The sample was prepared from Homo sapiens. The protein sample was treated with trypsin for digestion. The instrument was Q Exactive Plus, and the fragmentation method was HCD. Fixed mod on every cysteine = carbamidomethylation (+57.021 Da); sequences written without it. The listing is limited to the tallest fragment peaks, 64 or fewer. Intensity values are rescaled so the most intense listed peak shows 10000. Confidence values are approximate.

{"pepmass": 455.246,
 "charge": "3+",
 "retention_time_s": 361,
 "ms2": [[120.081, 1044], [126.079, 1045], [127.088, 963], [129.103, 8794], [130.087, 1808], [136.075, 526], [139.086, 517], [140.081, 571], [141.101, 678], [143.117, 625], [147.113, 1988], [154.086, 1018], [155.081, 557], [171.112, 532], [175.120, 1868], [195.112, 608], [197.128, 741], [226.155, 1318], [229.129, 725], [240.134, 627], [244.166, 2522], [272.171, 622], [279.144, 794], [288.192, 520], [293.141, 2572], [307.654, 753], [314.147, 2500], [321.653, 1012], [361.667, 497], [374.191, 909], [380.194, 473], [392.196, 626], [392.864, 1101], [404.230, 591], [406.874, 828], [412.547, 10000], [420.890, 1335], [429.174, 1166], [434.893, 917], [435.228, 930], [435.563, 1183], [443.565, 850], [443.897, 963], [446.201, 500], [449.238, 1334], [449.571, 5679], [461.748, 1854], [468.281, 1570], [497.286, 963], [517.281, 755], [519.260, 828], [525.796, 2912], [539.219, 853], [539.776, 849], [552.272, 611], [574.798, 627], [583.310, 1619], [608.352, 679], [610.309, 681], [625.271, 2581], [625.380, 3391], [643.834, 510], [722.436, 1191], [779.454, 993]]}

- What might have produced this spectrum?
  [Acetyl]-RDDRGPPQRPK - strong, 90%

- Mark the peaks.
  147.113: y1
244.166: y2
625.380: y5
722.436: y6
779.454: y7
468.281: y8++
525.796: y9++
583.310: y10++
314.147: b2
429.174: b3
293.141: b4++
321.653: b5++
129.103: y1-H2O
130.087: y1-NH3
226.155: y2-H2O
608.352: y5-NH3
517.281: y9-NH3++
574.798: y10-NH3++
625.271: b5-NH3
361.667: b6-NH3++
552.272: b9-NH3++
449.238: p-H2O+++
449.571: p-NH3+++
127.088: GP-CO internal
155.081: GP internal
195.112: PP internal
380.194: GPPQ internal

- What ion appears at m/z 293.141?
  Assignment for m/z 293.141: b4++, i.e. the first 4 residues (RDDR), charge 2+.

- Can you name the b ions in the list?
  b2, b3, b4 and b5.

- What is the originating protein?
  Eukaryotic translation initiation factor 4B (EIF4B, P23588), residues 323 to 333.